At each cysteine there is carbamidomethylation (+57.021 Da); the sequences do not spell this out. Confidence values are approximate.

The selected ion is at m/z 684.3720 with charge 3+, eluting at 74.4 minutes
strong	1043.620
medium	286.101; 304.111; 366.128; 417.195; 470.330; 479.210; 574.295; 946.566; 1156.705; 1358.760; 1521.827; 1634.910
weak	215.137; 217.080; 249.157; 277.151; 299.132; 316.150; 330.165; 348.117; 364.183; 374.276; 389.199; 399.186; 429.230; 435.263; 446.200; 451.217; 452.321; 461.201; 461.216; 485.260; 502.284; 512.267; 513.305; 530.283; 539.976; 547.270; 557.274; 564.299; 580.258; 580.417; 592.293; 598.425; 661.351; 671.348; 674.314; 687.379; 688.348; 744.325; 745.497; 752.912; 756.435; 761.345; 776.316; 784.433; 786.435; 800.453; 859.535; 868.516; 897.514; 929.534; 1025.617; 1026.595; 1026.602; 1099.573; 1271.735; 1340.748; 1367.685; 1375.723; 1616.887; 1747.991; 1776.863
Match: SSEILYSDLPSNFKPIIK (prob. 0.50) or SSEIIYSDLPSNFKPIIK (prob. 0.50)
Annotated peaks (first sequence):
  1043.620 y9
  1521.827 y13
  1358.760 y12
  470.330 y4
  366.128 internal YSD
  286.101 b3-H2O
  574.295 internal PSNFK
  417.195 b4
  1156.705 y10
  1634.910 y14
  946.566 y8
  479.210 internal LYSD
  304.111 b3
  598.425 y5
  1271.735 y11
  446.200 internal PSNF
  859.535 y7
  348.117 internal YSD-H2O
  389.199 a4
  745.497 y6
  1026.595 y9-NH3
  502.284 a5
  399.186 b4-H2O
  299.132 internal PSN
  671.348 internal PSNFKP
  277.151 internal LY
  1340.748 y12-H2O
  1747.991 y15
  1616.887 y14-H2O
  316.150 internal SDL
  929.534 y8-NH3
  530.283 b5
  1025.617 y9-H2O
  512.267 b5-H2O
  364.183 internal LYS
  452.321 y4-H2O
  249.157 internal LY-CO
  217.080 internal SE
  513.305 y9-H2O^2
  330.165 internal SEI

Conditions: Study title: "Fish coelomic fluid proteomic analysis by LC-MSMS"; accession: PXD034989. The study characterises the proteome of rainbow trout coelomic fluid and looks for proteins that explain why salmonid eggs stay viable after ovulation. Coelomic fluid from three salmonid species was compared with ovarian fluid from non-salmonid fishes. Rainbow trout coelomic fluid was also fractionated by gel filtration and anion exchange, and the fractions that preserved egg viability were analysed. Protease used: trypsin. Tandem mass spectra were obtained on timsTOF Pro.